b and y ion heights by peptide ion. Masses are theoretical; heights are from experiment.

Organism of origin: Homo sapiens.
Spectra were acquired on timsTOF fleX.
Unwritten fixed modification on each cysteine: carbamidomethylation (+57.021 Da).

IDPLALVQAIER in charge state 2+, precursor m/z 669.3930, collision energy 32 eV
1) 304.162:44.17 y2
2) 326.171:52.78 b3
3) 439.255:36.82 b4
4) 488.283:20.86 y4
5) 510.292:94.48 b5
6) 616.341:22.71 y5
7) 623.376:76.07 b6
8) 715.410:70.56 y6
9) 722.445:100.00 b7
10) 828.494:21.47 y7
11) 899.531:32.52 y8
12) 1012.615:33.13 y9
13) 1109.668:33.74 y10
14) 1224.695:34.96 y11

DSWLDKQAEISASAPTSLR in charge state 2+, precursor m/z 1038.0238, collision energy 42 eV
1) 375.235:91.89 y3
2) 573.336:28.37 y5
3) 644.373:40.55 y6
4) 802.442:64.84 y8
5) 873.410:43.24 b7
6) 889.474:75.68 y9
7) 944.447:83.79 b8
8) 1002.558:51.37 y10
9) 1131.600:79.74 y11
10) 1186.574:75.68 b10
11) 1330.696:100.00 y13
12) 1573.818:70.26 y15

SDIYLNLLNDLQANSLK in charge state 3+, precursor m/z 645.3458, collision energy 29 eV
1) 316.150:96.39 b3
2) 532.309:100.00 y5
3) 558.306:90.97 y10(2+)
4) 592.298:43.24 b5
5) 660.367:61.28 y6
6) 706.341:11.71 b6
7) 728.412:22.52 y13(2+)
8) 773.452:29.74 y7
9) 819.425:74.76 b7
10) 888.479:85.60 y8
11) 1002.521:38.75 y9
12) 1115.605:50.44 y10
13) 1161.579:54.93 b10

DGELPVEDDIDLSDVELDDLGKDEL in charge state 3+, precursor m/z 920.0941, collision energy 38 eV
1) 302.098:74.55 b3
2) 415.182:62.75 b4
3) 504.266:50.00 y4
4) 509.259:87.27 y9(2+)
5) 561.288:58.18 y5
6) 611.304:52.73 b6
7) 674.372:70.91 y6
8) 740.346:53.66 b7
9) 789.399:68.21 y7
10) 855.373:79.12 b8
11) 904.426:69.09 y8
12) 970.400:100.00 b9
13) 1017.510:66.39 y9
14) 1083.484:68.21 b10
15) 1146.552:29.09 y10
16) 1172.550:55.48 y21(2+)
17) 1198.511:83.64 b11
18) 1229.092:43.64 y22(2+)
19) 1249.569:45.45 b23(2+)
20) 1311.595:45.45 b12
21) 1314.090:80.00 b24(2+)
22) 1398.627:19.09 b13
23) 1513.654:57.30 b14

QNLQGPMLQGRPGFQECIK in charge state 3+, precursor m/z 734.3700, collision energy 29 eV
1) 243.109:65.28 b2
2) 339.168:40.11 y5(2+)
3) 356.193:50.29 b3
4) 484.251:21.56 b4
5) 541.273:28.15 b5
6) 596.301:50.88 y10(2+)
7) 660.330:61.67 y11(2+)
8) 677.329:38.33 y5
9) 716.872:46.70 y12(2+)
10) 830.919:70.07 y14(2+)
11) 859.429:80.86 y15(2+)
12) 882.450:17.37 b8
13) 891.441:40.11 b16(2+)
14) 923.459:100.00 y16(2+)
15) 978.471:29.93 y8
16) 980.001:39.53 y17(2+)
17) 1010.509:31.13 b9
18) 1037.022:61.08 y18(2+)

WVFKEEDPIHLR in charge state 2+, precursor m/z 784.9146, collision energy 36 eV
1) 286.155:96.34 b2
2) 425.262:41.46 y3
3) 433.223:100.00 b3
4) 561.318:41.46 b4
5) 635.399:98.78 y5
6) 690.361:60.99 b5
7) 750.426:98.78 y6
8) 819.404:70.75 b6
9) 879.468:78.03 y7
10) 934.430:39.01 b7
11) 1008.511:90.23 y8
12) 1136.606:57.32 y9
13) 1144.567:41.46 b9
14) 1283.674:81.69 y10

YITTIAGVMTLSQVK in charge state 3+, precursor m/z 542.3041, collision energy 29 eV
1) 246.181:71.34 y2
2) 277.155:52.44 b2
3) 403.726:68.55 y7(2+)
4) 461.272:83.20 y4
5) 479.250:28.66 b4
6) 574.356:83.94 y5
7) 592.334:30.08 b5
8) 663.371:39.87 b6
9) 675.404:100.00 y6
10) 720.393:58.06 b7
11) 806.444:81.10 y7
12) 819.461:51.03 b8
13) 905.512:33.57 y8
14) 962.534:38.45 y9
15) 1033.571:32.18 y10
16) 1051.549:41.26 b10
17) 1146.655:53.12 y11

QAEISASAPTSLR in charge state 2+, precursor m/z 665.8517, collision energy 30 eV
1) 329.146:97.80 b3
2) 442.230:42.04 b4
3) 573.336:39.14 y5
4) 644.373:40.58 y6
5) 731.405:73.93 y7
6) 802.442:36.96 y8
7) 889.474:100.00 y9
8) 1002.558:38.40 y10
9) 1131.600:34.79 y11

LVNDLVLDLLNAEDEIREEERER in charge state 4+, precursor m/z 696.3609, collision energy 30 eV
1) 213.160:64.55 b2
2) 295.156:84.38 y4(2+)
3) 327.203:18.44 b3
4) 442.230:58.89 b4
5) 460.263:48.22 y3
6) 555.314:58.15 b5
7) 589.305:68.80 y4
8) 654.382:100.00 b6
9) 718.348:51.07 y5
10) 745.348:64.55 y11(2+)
11) 767.466:53.91 b7
12) 780.866:59.57 y12(2+)
13) 837.888:77.29 y13(2+)
14) 950.972:82.96 y15(2+)
15) 995.577:53.91 b9
16) 1008.485:35.45 y16(2+)
17) 1065.027:33.33 y17(2+)
18) 1114.561:56.74 y18(2+)
19) 1228.617:17.72 y20(2+)

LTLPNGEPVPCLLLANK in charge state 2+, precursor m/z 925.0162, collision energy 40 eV
1) 445.277:34.28 y4
2) 596.340:61.43 b6
3) 725.383:98.58 b7
4) 831.476:64.31 y7
5) 921.504:17.14 b9
6) 928.528:100.00 y8
7) 1018.557:98.58 b10
8) 1124.650:91.41 y10
9) 1291.672:79.98 b12